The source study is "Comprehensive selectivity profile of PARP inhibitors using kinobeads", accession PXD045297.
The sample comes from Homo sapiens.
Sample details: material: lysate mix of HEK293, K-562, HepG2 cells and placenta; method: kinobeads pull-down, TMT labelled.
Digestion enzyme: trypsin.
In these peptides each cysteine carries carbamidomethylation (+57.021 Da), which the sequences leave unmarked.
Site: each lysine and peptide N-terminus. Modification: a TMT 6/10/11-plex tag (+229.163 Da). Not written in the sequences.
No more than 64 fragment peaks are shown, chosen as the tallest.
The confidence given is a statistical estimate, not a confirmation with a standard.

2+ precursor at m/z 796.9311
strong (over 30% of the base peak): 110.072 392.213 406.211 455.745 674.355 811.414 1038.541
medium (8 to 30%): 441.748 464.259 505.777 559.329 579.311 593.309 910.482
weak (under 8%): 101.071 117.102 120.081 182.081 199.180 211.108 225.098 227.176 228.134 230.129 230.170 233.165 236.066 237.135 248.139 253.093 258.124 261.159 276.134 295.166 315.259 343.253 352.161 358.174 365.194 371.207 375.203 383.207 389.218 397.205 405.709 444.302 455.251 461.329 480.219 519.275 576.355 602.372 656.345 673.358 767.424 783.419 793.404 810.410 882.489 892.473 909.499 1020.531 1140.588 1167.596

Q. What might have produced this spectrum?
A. LTDDHVQFLIY
Confidence in the match: confident, 99%

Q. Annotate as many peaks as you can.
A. imm(Q) 101.071 | imm(H) 110.072 | imm(F) 120.081 | y1 182.081 | int LI-CO 199.180 | int DH-CO 225.098 | int LI 227.176 | int VQ 228.134 | tag ion 230.170 | int FL-CO 233.165 | int HV 237.135 | int QF-CO 248.139 | int DH 253.093 | int FL 261.159 | int QF 276.134 | y2 295.166 | a1 315.259 | b1 343.253 | int DHV 352.161 | int HVQ 365.194 | int VQF 375.203 | int QFL 389.218 | b5-H2O(2+) 397.205 | b5(2+) 406.211 | b2 444.302 | b6(2+) 455.745 | int DHVQ 480.219 | b3 559.329 | b8(2+) 593.309 | b4-H2O 656.345 | b4 674.355 | a5 783.419 | b5-H2O 793.404 | b5 811.414 | a6 882.489 | b6-H2O 892.473 | b6 910.482 | b7-H2O 1020.531 | b7 1038.541 | b8-H2O 1167.596

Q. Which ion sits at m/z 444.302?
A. m/z 444.302, ion b2, the first 2 residues (LT), charge 1+.

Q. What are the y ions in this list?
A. y1 and y2.